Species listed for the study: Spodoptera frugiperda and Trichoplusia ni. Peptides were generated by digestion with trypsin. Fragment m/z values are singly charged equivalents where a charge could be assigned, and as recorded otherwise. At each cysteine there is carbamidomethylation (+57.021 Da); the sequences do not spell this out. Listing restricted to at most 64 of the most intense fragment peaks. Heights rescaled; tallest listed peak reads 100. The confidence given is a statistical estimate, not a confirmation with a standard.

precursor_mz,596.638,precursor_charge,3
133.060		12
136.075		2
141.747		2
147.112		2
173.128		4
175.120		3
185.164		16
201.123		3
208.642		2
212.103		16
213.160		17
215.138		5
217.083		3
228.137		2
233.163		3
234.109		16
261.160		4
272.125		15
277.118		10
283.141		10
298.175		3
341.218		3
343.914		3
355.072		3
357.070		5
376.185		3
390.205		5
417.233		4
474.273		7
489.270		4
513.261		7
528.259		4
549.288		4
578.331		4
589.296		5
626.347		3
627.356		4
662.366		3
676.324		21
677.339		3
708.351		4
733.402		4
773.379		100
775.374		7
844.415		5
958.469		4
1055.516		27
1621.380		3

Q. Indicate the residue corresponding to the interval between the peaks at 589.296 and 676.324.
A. The residue mass of serine (S) is 87.032, which matches the gap of 87.028.

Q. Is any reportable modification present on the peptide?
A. No, nothing to report.

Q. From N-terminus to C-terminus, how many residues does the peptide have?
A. Peptide length = 16 residues.

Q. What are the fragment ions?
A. {"175.12": "y1", "474.27": "y4", "589.30": "y5", "676.32": "y6", "773.38": "y7", "844.42": "y8", "958.47": "y9", "1055.52": "y10", "528.26": "y10++", "213.16": "b2", "733.40": "b6", "185.16": "a2", "212.10": "internal-PN", "261.16": "internal-IF", "277.12": "internal-FE", "283.14": "internal-PNA", "390.21": "internal-IFE"}

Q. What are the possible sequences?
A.
1) VLIFEMPNAPSDEAVR, probability 0.99

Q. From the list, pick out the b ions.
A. b2 and b6.

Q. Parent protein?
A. Splicing factor 45 (LOC113496375, A0A7E5VSP6, Trichoplusia ni), residues 333 to 348; the same sequence is also encoded elsewhere (other genes: 1).

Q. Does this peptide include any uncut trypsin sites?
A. No.

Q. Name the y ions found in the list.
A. y1, y4, y5, y6, y7, y8, y9 and y10.